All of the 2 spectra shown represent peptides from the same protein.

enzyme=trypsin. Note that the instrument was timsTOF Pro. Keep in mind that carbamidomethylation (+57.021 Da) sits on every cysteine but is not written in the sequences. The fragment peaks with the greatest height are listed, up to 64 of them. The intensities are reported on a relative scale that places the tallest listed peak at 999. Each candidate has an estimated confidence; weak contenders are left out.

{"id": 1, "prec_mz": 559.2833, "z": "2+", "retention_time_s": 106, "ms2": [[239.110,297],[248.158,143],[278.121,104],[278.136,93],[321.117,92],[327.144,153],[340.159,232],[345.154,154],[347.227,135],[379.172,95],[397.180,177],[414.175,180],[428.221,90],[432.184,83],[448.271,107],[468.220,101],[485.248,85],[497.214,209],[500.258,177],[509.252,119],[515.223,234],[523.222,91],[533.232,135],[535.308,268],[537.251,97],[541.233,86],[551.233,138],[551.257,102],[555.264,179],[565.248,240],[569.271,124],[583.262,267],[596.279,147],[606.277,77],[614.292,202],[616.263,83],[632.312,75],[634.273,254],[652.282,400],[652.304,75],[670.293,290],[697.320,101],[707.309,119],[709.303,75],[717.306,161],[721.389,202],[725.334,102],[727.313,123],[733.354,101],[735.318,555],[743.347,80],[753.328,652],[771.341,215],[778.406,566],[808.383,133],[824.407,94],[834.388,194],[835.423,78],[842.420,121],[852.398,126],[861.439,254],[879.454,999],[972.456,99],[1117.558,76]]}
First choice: THTGWSTVTK (very strong, 99%)
Peak assignments: y2 at 248.158, y3 at 347.227, y4 at 448.271, y5 at 535.308, y6 at 721.389, y7 at 778.406, y8 at 879.454, b2 at 239.110, b3 at 340.159, b4 at 397.180, b5 at 583.262, b6 at 670.293, b7 at 771.341, y8-18 at 861.439, b4-18 at 379.172, b5-18 at 565.248, b6-18 at 652.282, b7-18 at 753.328, b8-18 at 852.398, a5 at 555.264, a7 at 743.347, prec at 1117.558, internal TGW-18 at 327.144, internal TGW at 345.154, internal TGWS at 432.184

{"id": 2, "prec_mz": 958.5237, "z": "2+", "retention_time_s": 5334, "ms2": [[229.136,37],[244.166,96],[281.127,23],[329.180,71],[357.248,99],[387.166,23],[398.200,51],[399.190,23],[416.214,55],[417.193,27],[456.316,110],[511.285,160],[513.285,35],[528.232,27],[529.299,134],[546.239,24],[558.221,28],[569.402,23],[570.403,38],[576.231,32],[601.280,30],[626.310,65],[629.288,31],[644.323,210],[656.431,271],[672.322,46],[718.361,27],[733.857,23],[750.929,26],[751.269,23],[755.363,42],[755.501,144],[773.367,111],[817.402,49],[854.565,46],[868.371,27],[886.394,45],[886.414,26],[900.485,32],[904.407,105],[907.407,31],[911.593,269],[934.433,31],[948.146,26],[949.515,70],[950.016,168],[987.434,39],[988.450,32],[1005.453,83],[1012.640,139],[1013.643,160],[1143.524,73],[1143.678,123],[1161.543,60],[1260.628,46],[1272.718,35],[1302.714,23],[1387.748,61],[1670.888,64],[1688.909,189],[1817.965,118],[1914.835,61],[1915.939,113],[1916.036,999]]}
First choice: VQTSIDEMTGVVSIVLPK (very strong, 99%)
Peak assignments: y2 at 244.166, y3 at 357.248, y4 at 456.316, y5 at 569.402, y6 at 656.431, y7 at 755.501, y8 at 854.565, y9 at 911.593, y10 at 1012.640, y11 at 1143.678, y12 at 1272.718, y13 at 1387.748, y16 at 1688.909, b3 at 329.180, b4 at 416.214, b5 at 529.299, b6 at 644.323, b7 at 773.367, b8 at 904.407, b9 at 1005.453, b11 at 1161.543, y16-18 at 1670.888, b4-18 at 398.200, b4-17 at 399.190, b5-18 at 511.285, b6-18 at 626.310, b7-18 at 755.363, b8-18 at 886.394, b9-18 at 987.434, b11-18 at 1143.524, prec-18^2 at 949.515, prec-17^2 at 950.016, prec at 1916.036, y10 M+1 at 1013.643

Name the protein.
LOW QUALITY PROTEIN: complement factor I (cfi, A0ABM3EF61, Salmo salar).

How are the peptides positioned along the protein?
VQTSIDEMTGVVSIVLPK (193-210), THTGWSTVTK (675-684).

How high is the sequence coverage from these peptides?
Coverage by residue: 28 of 687 (4%).